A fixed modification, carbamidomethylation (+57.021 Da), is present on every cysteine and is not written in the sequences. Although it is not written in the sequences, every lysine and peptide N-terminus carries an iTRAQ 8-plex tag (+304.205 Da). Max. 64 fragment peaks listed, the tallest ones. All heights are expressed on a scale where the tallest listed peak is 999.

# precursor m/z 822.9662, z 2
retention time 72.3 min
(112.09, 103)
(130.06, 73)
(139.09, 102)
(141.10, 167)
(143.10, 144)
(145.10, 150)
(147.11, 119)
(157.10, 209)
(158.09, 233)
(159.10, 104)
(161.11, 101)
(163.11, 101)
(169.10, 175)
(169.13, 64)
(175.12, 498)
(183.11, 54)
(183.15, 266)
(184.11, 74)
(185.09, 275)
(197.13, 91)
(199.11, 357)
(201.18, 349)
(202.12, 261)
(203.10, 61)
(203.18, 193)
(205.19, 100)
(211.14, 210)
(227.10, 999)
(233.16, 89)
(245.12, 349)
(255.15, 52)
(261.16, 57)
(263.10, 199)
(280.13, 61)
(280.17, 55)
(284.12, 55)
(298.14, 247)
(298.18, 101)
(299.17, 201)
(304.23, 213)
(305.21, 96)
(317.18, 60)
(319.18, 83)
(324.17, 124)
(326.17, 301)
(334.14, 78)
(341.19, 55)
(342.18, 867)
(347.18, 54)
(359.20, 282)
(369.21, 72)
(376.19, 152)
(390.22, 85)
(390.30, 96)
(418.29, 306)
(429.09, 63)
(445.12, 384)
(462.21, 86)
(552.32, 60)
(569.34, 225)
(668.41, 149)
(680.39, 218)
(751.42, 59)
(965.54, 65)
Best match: LFDAPEVPLPSR 0.99
Chemical formula: C69[13C]7H121N18[15N]O21
Intensity explained: 41%
Protein: Serine/threonine-protein kinase mTOR (Mtor, P42346)
Annotation: {"y1+": 175.12, "y3+": 359.20, "y5+": 569.34, "y6+": 668.41, "y9+": 965.54, "b1+": 418.29, "b3+": 680.39, "b4+": 751.42, "y1-NH3+": 158.09, "y2-NH3+": 245.12, "y3-H2O+": 341.19, "y3-NH3+": 342.18, "y5-NH3+": 552.32, "y7-H2O++": 390.22, "a1+": 390.30, "internal APE-H2O": 280.13, "internal LPS-H2O": 280.17, "internal DAP": 284.12, "internal APE": 298.14, "internal LPS": 298.18, "internal PEV": 326.17, "internal FDA": 334.14, "R-NH3 immonium": 112.09, "intact tag": 305.21}

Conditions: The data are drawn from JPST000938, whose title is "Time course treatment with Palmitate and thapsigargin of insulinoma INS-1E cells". Sample origin: Rattus rattus. Sample details: material: INS-1E insulinoma cells; strain: INS-1E. For digestion, trypsin was used. Setup: LTQ Orbitrap Velos, HCD.